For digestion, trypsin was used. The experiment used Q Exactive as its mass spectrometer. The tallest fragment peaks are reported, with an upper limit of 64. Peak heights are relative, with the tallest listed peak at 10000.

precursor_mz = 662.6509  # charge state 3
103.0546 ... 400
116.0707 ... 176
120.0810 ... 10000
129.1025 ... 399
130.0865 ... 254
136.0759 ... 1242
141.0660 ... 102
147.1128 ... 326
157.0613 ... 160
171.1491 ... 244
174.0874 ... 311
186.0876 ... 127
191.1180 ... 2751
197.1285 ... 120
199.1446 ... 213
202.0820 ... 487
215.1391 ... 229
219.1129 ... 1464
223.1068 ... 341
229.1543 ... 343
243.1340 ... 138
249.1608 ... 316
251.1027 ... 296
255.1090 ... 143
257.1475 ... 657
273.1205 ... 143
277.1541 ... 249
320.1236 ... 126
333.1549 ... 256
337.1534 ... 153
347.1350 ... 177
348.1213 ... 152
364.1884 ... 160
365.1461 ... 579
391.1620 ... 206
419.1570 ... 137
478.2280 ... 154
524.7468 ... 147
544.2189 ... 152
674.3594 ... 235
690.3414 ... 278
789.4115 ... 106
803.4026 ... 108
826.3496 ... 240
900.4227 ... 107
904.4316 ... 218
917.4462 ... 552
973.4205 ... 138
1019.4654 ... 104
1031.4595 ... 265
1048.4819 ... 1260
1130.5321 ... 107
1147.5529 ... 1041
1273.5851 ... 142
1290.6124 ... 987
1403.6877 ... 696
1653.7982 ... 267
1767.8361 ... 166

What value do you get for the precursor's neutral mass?
1984.931 Da. Working: subtract the proton mass 1.00728 from the m/z, then multiply by 3.

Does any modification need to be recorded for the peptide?
Yes, methylation on E7.

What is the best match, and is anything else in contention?
FANSYLE(me)VMNERENQK (strong, 90%)

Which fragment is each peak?
120.0810 Imm-F
191.1180 a2
219.1129 b2
1048.4819 y8
136.0759 Imm-Y
1147.5529 y9
1290.6124 y10
1403.6877 y11
257.1475 int LE(me)
365.1461 int NSY
917.4462 y7
202.0820 int NS
129.1025 y1-H2O
229.1543 int LE(me)-CO
223.1068 int SY-CO
147.1128 y1
249.1608 int YL-CO
174.0874 int NS-CO
251.1027 int SY
1653.7982 y13
1031.4595 y8-NH3
333.1549 b3
130.0865 y1-NH3
277.1541 int YL
674.3594 y5
215.1391 int E(me)V-CO
347.1350 int NSY-H2O
1767.8361 y14
364.1884 int SYL
478.2280 int NSYL
524.7468 y8^2
273.1205 int ANS
255.1090 int ANS-H2O
1273.5851 y10-NH3
243.1340 int E(me)V
186.0876 int AN
803.4026 y6
900.4227 y7-NH3
1130.5321 y9-NH3

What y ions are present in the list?
y1, y5, y6, y7, y8, y9, y10, y11, y13 and y14.

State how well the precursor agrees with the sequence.
Theory gives m/z 662.6510; the error is then -0.2 ppm.

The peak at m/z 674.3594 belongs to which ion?
Ion: y5. m/z: 674.3594. Corresponds to the last 5 residues (RENQK), charge 1+.

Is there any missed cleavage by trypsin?
1 left uncut: after R12.